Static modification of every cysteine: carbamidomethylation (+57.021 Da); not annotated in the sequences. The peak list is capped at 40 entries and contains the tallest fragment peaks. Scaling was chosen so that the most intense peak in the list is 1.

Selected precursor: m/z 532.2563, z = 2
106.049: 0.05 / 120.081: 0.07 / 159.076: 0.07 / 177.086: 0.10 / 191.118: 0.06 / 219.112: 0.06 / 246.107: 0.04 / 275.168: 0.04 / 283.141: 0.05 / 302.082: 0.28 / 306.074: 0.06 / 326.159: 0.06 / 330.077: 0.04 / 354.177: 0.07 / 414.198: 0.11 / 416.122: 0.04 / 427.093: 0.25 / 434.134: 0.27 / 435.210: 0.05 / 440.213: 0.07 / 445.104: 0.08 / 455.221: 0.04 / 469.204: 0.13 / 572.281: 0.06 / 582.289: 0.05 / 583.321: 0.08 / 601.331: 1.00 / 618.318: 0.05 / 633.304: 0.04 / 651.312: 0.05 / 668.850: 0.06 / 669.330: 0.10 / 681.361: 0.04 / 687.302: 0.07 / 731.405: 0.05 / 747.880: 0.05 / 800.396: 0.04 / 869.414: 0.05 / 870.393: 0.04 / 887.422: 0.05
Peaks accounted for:
| m/z | ion |
|---|---|
| 106.049 | y1 |
| 177.086 | y2 |
| 219.112 | b2 |
| 572.281 | b6 |
| 687.302 | b7 |
| 800.396 | b8 |
| 887.422 | b9 |
| 159.076 | y2-H2O |
| 246.107 | y3-H2O |
| 869.414 | b9-H2O |
| 870.393 | b9-NH3 |
| 191.118 | a2 |
| 120.081 | imm(F) |
Shortlist:
1) FAPNAADISAS (very strong, 99%)
Mods: none
Elemental formula: C46H70N12O17
Monoisotopic mass: 1062.4982 Da
Bond coverage: 6 of 10
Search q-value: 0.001
Taxon: Ferrimicrobium acidiphilum
Observed mass: 1062.498 Da
Specificity: one end was not made by the enzyme
Order taken from the database: F1-A2, P3-A6

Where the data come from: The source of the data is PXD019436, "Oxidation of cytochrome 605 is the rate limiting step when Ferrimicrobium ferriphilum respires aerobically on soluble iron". Organism: Ferrimicrobium acidiphilum DSM 19497. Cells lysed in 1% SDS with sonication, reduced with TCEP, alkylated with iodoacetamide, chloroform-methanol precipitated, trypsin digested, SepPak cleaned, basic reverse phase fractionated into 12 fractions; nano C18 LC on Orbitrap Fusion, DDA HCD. Conditions of this sample: strain: DSM 19497; material: cells. The protease here was trypsin. Run on Orbitrap Fusion, fragmented with HCD.